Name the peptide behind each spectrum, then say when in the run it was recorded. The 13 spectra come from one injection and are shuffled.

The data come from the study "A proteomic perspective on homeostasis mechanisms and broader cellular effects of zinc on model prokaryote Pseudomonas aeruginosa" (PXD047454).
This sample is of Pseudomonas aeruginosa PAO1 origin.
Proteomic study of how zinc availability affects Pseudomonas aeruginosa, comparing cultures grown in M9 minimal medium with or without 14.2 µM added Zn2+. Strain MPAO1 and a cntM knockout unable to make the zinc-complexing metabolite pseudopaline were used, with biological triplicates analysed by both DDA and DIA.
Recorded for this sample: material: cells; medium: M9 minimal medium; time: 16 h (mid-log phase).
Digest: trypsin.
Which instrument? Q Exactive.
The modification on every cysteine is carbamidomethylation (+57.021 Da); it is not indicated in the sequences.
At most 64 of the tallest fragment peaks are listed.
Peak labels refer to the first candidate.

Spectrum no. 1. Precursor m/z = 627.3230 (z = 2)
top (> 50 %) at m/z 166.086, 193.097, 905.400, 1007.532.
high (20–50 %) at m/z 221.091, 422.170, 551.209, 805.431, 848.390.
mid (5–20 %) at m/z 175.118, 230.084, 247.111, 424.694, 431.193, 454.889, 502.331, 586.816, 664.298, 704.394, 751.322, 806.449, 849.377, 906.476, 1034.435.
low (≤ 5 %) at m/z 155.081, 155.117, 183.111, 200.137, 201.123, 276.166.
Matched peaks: 175.118 [y1+ +R], 276.166 [y2+ +T], 502.331 [y4+ +LI], 704.394 [y6+ +SD], 805.431 [y7+ +T], 906.476 [y8+ +T], 1007.532 [y9+ +T], 247.111 [b2+ +VM(+15.99)], 183.111 [b2-CH4SO+], 431.193 [b4-H2O+]
Potential peptides:
  VM(+15.99)TTTSDLITR, probability 99%
Likely interfering peptide: GYEGPSLECDK (2+, m/z 627.77): 221.091 [b2+], 422.170 [y3+], 551.209 [y4+], 664.298 [y5+], 751.322 [y6+], 905.400 [y8+], 1034.435 [y9+]
Eluted at 65.3 min

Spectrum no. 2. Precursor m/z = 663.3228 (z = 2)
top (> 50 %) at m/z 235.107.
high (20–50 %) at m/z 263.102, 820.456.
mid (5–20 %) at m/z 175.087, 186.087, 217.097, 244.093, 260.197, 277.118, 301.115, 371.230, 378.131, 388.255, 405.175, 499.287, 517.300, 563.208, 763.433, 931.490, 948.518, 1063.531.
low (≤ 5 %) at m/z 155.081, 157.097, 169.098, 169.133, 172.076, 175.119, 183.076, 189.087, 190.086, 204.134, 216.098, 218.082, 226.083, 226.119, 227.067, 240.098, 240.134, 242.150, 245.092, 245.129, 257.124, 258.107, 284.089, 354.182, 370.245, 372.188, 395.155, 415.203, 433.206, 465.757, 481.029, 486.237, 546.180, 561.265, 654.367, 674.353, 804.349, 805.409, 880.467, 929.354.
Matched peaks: 260.197 [y2+ +IK], 388.255 [y3+ +Q], 517.300 [y4+ +E], 763.433 [y6+ +VF], 820.456 [y7+ +G], 948.518 [y8+ +Q], 1063.531 [y9+ +D], 263.102 [b2+ +DF], 378.131 [b3+ +D], 563.208 [b5+ +QG], 370.245 [y3-H2O+], 371.230 [y3-NH3+], 499.287 [y4-H2O+], 931.490 [y8-NH3+], 465.757 [y8-H2O++], 245.092 [b2-H2O+], 546.180 [b5-NH3+], 235.107 [a2+], 157.097 [int GV], 186.087 [int QG], 216.098 [int DQ-CO], 240.098 [int EQ-H2O], 242.150 [int QI], 244.093 [int DQ], 258.107 [int EQ], 277.118 [int FE], 301.115 [int DQG], 405.175 [int FEQ], 433.206 [int GVFE]
Potential peptides:
  DFDQGVFEQIK, probability 99%
Eluted at 133.3 min

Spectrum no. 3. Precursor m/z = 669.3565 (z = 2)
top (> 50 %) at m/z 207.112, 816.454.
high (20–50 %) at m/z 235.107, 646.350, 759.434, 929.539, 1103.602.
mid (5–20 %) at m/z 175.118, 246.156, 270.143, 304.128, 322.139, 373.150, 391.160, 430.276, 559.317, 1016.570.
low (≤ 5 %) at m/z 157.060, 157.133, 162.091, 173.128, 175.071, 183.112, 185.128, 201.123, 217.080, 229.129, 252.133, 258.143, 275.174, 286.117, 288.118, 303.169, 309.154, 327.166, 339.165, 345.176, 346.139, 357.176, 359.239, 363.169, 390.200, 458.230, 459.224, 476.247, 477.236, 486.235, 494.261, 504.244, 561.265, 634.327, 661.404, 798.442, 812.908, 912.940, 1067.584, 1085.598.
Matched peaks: 175.118 [y1+ +R], 246.156 [y2+ +A], 359.239 [y3+ +L], 430.276 [y4+ +A], 559.317 [y5+ +E], 646.350 [y6+ +S], 759.434 [y7+ +L], 816.454 [y8+ +G], 929.539 [y9+ +L], 1016.570 [y10+ +S], 1103.602 [y11+ +S], 235.107 [b2+ +SF], 322.139 [b3+ +S], 229.129 [y2-NH3+], 798.442 [y8-H2O+], 1085.598 [y11-H2O+], 304.128 [b3-H2O+], 391.160 [b4-H2O+], 504.244 [b5-H2O+], 561.265 [b6-H2O+], 207.112 [a2+], 157.060 [int SS-H2O], 157.133 [int AL-CO], 173.128 [int SL-CO], 175.071 [int SS], 183.112 [int SL-H2O], 185.128 [int AL], 201.123 [int SL], 217.080 [int SE], 258.143 [int SLG], 288.118 [int SEA], 345.176 [int SSLG]
Potential peptides:
  SFSSLGLSEALAR, probability 99%
Eluted at 139.4 min

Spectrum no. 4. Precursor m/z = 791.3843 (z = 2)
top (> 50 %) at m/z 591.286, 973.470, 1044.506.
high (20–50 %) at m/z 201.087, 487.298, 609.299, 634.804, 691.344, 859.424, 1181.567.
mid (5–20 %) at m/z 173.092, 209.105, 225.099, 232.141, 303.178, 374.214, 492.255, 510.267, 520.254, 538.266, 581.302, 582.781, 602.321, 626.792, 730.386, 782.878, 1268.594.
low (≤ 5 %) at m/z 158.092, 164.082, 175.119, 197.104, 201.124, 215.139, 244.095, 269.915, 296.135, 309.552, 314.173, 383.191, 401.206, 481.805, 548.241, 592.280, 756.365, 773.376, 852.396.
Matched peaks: 175.119 [y1+ +R], 232.141 [y2+ +G], 303.178 [y3+ +A], 374.214 [y4+ +A], 487.298 [y5+ +L], 602.321 [y6+ +D], 730.386 [y7+ +Q], 859.424 [y8+ +E], 973.470 [y9+ +N], 1044.506 [y10+ +A], 1181.567 [y11+ +H], 591.286 [y11++], 1268.594 [y12+ +S], 634.804 [y12++], 691.344 [y13++ +L], 201.087 [b2+ +AE], 314.173 [b3+ +L], 401.206 [b4+ +S], 538.266 [b5+ +H], 609.299 [b6+ +A], 548.241 [b10++], 158.092 [y1-NH3+], 582.781 [y11-NH3++], 383.191 [b4-H2O+], 520.254 [b5-H2O+], 173.092 [a2+], 510.267 [a5+], 581.302 [a6+], 782.878 [precursor-NH3++], 197.104 [int SH-CO], 201.124 [int LS], 209.105 [int HA], 225.099 [int SH], 244.095 [int NE], 296.135 [int SHA]
Potential peptides:
  AELSHANEQDLAAGR, probability 99%
Eluted at 52.5 min

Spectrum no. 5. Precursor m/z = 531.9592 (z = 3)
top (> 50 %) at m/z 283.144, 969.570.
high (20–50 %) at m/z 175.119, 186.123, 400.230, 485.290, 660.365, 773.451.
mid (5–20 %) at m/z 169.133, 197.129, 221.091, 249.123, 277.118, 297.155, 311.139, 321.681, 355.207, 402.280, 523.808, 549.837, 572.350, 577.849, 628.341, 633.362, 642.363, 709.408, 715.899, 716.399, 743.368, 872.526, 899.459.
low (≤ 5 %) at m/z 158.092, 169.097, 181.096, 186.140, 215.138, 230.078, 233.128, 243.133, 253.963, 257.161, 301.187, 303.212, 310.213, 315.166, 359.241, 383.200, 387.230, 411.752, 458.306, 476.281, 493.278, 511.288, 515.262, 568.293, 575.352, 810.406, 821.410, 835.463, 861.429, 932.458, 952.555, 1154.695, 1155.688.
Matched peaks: 175.119 [y1+ +R], 303.212 [y2+ +K], 402.280 [y3+ +V], 660.365 [y5+ +EE], 773.451 [y6+ +I], 387.230 [y6++], 872.526 [y7+ +V], 969.570 [y8+ +P], 485.290 [y8++], 1154.695 [y10+ +GK], 577.849 [y10++], 642.363 [y11++ +E], 715.899 [y12++ +F], 311.139 [b2+ +YF], 821.410 [b7+], 158.092 [y1-NH3+], 257.161 [y4-H2O++], 321.681 [y5-H2O++], 952.555 [y8-NH3+], 476.281 [y8-H2O++], 633.362 [y11-H2O++], 283.144 [a2+], 169.133 [int PV-CO], 186.123 [int GK], 197.129 [int PV], 249.123 [int FE-CO], 277.118 [int FE], 297.155 [int EGK-H2O], 310.213 [int PVI], 315.166 [int EGK], 568.293 [int PVIEE], 716.399 [y12++ isotope]
Potential peptides:
  YFEGKPVIEEVKR, probability 99%
Likely interfering peptide: ELLHNVALR (2+, m/z 532.81): 243.133 [b2+], 359.241 [y3+], 458.306 [y4+], 493.278 [b4+], 572.350 [y5+], 709.408 [y6+]
Eluted at 80.8 min

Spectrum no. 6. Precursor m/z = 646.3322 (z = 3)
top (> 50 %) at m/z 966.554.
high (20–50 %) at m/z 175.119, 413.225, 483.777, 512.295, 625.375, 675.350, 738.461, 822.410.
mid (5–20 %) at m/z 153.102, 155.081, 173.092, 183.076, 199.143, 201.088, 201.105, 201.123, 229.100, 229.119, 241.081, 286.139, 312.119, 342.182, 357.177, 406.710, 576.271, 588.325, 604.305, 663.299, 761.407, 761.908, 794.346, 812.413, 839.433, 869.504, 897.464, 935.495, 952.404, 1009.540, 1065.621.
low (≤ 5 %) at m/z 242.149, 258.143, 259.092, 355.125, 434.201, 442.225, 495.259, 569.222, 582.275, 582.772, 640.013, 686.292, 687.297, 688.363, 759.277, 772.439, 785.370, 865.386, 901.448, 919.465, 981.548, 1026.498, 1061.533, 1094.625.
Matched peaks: 175.119 [y1+ +R], 413.225 [y3+ +TH], 512.295 [y4+ +V], 625.375 [y5+ +L], 738.461 [y6+ +I], 869.504 [y7+ +M], 966.554 [y8+ +P], 483.777 [y8++], 1065.621 [y9+ +V], 201.088 [b2+ +EA], 759.277 [b7+], 183.076 [b2-H2O+], 312.119 [b3-H2O+], 569.222 [b5-H2O+], 173.092 [a2+], 201.105 [int PM-CO], 201.123 [int VT], 229.100 [int PM], 241.081 [int EE-H2O], 259.092 [int EE], 286.139 [int DGL], 342.182 [int PMI]
Potential peptides:
  EAEEQDGLVPMILVTHR, probability 99%
Eluted at 149.8 min

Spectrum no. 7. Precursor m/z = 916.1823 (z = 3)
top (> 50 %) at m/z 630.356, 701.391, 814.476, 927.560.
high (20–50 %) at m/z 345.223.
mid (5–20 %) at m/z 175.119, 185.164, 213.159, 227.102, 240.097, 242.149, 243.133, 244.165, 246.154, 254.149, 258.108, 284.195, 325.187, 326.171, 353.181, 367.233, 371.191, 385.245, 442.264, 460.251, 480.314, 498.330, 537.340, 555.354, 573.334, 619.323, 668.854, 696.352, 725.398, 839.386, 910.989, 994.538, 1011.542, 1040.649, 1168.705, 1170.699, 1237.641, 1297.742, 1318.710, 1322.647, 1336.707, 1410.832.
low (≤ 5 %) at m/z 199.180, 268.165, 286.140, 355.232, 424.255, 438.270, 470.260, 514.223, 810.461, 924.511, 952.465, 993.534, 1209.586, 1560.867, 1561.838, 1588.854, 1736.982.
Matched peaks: 175.119 [y1+ +R], 246.154 [y2+ +A], 345.223 [y3+ +V], 460.251 [y4+ +D], 573.334 [y5+ +I], 630.356 [y6+ +G], 701.391 [y7+ +A], 814.476 [y8+ +L], 927.560 [y9+ +I], 1040.649 [y10+ +L], 1168.705 [y11+ +Q], 1297.742 [y12+ +E], 1410.832 [y13+ +L], 213.159 [b2+ +IV], 284.195 [b3+ +A], 385.245 [b4+ +T], 498.330 [b5+ +L], 555.354 [b6+ +G], 810.461 [b9+ +PAS], 924.511 [b10+ +N], 1011.542 [b11+ +S], 1237.641 [b13+ +PE], 1336.707 [b14+ +V], 367.233 [b4-H2O+], 480.314 [b5-H2O+], 537.340 [b6-H2O+], 993.534 [b11-H2O+], 1318.710 [b14-H2O+], 185.164 [a2+], 227.102 [int PE], 240.097 [int EQ-H2O], 242.149 [int QL], 243.133 [int LE], 258.108 [int EQ], 268.165 [int LGP], 286.140 [int GID], 326.171 [int PEV], 353.181 [int LEQ-H2O], 355.232 [int QLI], 371.191 [int LEQ], 470.260 [int VLEQ], 696.352 [int PEVLEQ]
Potential peptides:
  IVATLGPASNSPEVLEQLILAGIDVAR, probability 99%
Eluted at 205.9 min

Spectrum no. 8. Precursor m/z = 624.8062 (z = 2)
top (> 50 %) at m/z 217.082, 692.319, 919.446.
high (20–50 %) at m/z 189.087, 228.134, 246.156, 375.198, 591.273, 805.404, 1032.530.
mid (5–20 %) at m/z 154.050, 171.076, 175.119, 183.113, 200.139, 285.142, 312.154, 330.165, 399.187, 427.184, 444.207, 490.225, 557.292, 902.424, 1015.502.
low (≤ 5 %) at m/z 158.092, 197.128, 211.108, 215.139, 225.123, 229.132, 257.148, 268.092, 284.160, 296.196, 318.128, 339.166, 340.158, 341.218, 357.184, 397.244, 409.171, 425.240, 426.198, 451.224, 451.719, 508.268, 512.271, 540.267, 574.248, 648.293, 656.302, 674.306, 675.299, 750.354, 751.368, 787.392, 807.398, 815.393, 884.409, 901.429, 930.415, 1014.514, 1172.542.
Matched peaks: 175.119 [y1+ +R], 246.156 [y2+ +A], 375.198 [y3+ +E], 490.225 [y4+ +D], 591.273 [y5+ +T], 692.319 [y6+ +T], 805.404 [y7+ +L], 919.446 [y8+ +N], 1032.530 [y9+ +L], 217.082 [b2+ +SE], 330.165 [b3+ +L], 444.207 [b4+ +N], 557.292 [b5+ +L], 158.092 [y1-NH3+], 229.132 [y2-NH3+], 357.184 [y3-H2O+], 574.248 [y5-NH3+], 674.306 [y6-H2O+], 675.299 [y6-NH3+], 787.392 [y7-H2O+], 901.429 [y8-H2O+], 902.424 [y8-NH3+], 451.224 [y8-H2O++], 451.719 [y8-NH3++], 1014.514 [y9-H2O+], 1015.502 [y9-NH3+], 312.154 [b3-H2O+], 426.198 [b4-H2O+], 427.184 [b4-NH3+], 540.267 [b5-NH3+], 189.087 [a2+], 197.128 [int LT-H2O], 200.139 [int LN-CO], 215.139 [int LT], 228.134 [int LN], 318.128 [int TTD], 341.218 [int LNL]
Potential peptides:
  SELNLTTDEAR, probability 99%
Eluted at 71.7 min

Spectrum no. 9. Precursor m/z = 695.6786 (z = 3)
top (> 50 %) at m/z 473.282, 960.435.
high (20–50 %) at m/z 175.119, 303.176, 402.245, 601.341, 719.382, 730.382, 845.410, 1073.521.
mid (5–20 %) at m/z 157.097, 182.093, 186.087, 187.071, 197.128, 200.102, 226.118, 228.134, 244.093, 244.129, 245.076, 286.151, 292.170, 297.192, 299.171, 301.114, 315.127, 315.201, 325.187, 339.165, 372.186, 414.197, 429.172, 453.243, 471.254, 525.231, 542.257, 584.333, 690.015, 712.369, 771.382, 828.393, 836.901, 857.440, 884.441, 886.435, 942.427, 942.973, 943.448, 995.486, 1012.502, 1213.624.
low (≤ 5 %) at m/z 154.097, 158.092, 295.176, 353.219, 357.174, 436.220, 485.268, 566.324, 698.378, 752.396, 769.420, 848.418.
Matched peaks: 175.119 [y1+ +R], 303.176 [y2+ +Q], 402.245 [y3+ +V], 473.282 [y4+ +A], 601.341 [y5+ +Q], 730.382 [y6+ +E], 845.410 [y7+ +D], 960.435 [y8+ +D], 1073.521 [y9+ +L], 157.097 [b2+ +VG], 244.129 [b3+ +S], 471.254 [b5+ +VQ], 584.333 [b6+ +L], 698.378 [b7+ +N], 769.420 [b8+ +A], 884.441 [b9+ +D], 1012.502 [b10+ +Q], 158.092 [y1-NH3+], 286.151 [y2-NH3+], 712.369 [y6-H2O+], 942.427 [y8-H2O+], 226.118 [b3-H2O+], 325.187 [b4-H2O+], 453.243 [b5-H2O+], 566.324 [b6-H2O+], 752.396 [b8-NH3+], 995.486 [b10-NH3+], 186.087 [int NA], 187.071 [int AD], 200.102 [int QA], 228.134 [int VQ], 244.093 [int DQ], 245.076 [int DE], 299.171 [int LNA], 301.114 [int NAD], 315.127 [int ADQ], 357.174 [int DQL], 372.186 [int GSVQ], 414.197 [int LNAD], 429.172 [int NADQ]
Potential peptides:
  VGSVQLNADQLDDEQAVQR, probability 99%
Eluted at 101.9 min

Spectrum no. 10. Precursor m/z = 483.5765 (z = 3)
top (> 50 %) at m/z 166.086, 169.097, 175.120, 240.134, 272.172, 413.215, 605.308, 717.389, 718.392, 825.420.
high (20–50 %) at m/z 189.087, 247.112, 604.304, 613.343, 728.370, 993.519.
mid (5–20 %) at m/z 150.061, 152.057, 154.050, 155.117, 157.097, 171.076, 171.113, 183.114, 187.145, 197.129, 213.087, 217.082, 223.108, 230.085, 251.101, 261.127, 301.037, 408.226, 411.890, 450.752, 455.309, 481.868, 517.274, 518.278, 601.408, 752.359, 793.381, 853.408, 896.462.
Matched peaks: 175.120 [y1+ +R], 613.343 [y5+], 728.370 [y6+ +D], 825.420 [y7+ +P], 413.215 [y7++], 896.462 [y8+ +A], 993.519 [y9+ +P], 217.082 [b2+ +SE], 189.087 [a2+], 240.134 [int PAA], 408.226 [int PAAPA]
Potential peptides:
  SEPAAPAPDTSHLR, probability 99%
Eluted at 48.6 min

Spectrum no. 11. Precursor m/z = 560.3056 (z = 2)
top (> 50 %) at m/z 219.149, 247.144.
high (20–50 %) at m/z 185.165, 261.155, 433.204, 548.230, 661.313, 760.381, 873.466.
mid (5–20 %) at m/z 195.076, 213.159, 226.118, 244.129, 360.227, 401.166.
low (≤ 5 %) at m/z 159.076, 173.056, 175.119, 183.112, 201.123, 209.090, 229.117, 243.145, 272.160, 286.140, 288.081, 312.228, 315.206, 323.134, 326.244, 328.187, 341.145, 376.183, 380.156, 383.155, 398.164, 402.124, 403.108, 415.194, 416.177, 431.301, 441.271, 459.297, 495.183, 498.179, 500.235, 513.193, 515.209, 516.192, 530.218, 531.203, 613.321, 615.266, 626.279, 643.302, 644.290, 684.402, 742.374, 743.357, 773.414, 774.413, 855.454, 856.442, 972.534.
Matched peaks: 261.155 [y2+ +NK], 376.183 [y3+ +D], 433.204 [y4+ +G], 548.230 [y5+ +D], 661.313 [y6+ +L], 760.381 [y7+ +V], 873.466 [y8+ +L], 972.534 [y9+ +V], 247.144 [b2+ +FV], 360.227 [b3+ +L], 459.297 [b4+ +V], 243.145 [y2-H2O+], 244.129 [y2-NH3+], 415.194 [y4-H2O+], 416.177 [y4-NH3+], 530.218 [y5-H2O+], 531.203 [y5-NH3+], 643.302 [y6-H2O+], 644.290 [y6-NH3+], 742.374 [y7-H2O+], 743.357 [y7-NH3+], 855.454 [y8-H2O+], 856.442 [y8-NH3+], 219.149 [a2+], 431.301 [a4+], 173.056 [int DG], 185.165 [int VL-CO], 201.123 [int LD-CO], 213.159 [int VL], 229.117 [int LD], 286.140 [int LDG], 288.081 [int DGD], 312.228 [int VLV], 326.244 [int LVL], 328.187 [int VLD], 401.166 [int LDGD], 402.124 [int DGDN], 441.271 [int LVLD]
Potential peptides:
  FVLVLDGDNK, probability 99%
Eluted at 119.5 min

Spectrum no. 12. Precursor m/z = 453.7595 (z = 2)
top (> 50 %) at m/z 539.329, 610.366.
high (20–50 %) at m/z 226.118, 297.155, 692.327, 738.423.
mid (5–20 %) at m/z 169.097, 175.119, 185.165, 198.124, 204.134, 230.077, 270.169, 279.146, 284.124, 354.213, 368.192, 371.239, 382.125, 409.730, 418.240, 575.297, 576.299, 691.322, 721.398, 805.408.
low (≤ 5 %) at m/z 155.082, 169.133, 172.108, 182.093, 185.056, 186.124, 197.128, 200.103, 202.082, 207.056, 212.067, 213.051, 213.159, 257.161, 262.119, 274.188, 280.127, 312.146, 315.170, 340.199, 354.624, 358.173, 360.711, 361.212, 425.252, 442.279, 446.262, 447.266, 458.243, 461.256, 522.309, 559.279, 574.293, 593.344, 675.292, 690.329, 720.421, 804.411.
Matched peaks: 175.119 [y1+ +R], 274.188 [y2+ +V], 371.239 [y3+ +P], 442.279 [y4+ +A], 539.329 [y5+ +P], 270.169 [y5++], 610.366 [y6+ +A], 738.423 [y7+ +Q], 418.240 [y8++ +P], 169.097 [b2+ +AP], 297.155 [b3+ +Q], 368.192 [b4+ +A], 257.161 [y2-NH3+], 354.213 [y3-NH3+], 425.252 [y4-NH3+], 593.344 [y6-NH3+], 721.398 [y7-NH3+], 409.730 [y8-NH3++], 279.146 [b3-H2O+], 280.127 [b3-NH3+], 340.199 [a4+], 169.133 [int PV-CO], 172.108 [int QA-CO], 197.128 [int PV], 198.124 [int PQ-CO], 200.103 [int QA], 226.118 [int PQ]
Potential peptides:
  APQAPAPVR, probability 99%
Eluted at 29.6 min

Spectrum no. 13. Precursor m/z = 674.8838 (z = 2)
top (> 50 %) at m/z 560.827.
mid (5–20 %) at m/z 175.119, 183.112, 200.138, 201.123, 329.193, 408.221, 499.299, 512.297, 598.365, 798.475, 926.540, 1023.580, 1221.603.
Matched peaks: 175.119 [y1+ +R], 329.193 [y3+ +PG], 499.299 [y5+ +GI], 598.365 [y6+ +V], 798.475 [y8+ +TV], 926.540 [y10+ +GA], 1023.580 [y11+ +P], 512.297 [y11++], 560.827 [y12++ +P], 201.123 [a2+]
Potential peptides:
  EVPPGATVVGIPGR, probability 99%
Eluted at 95.2 min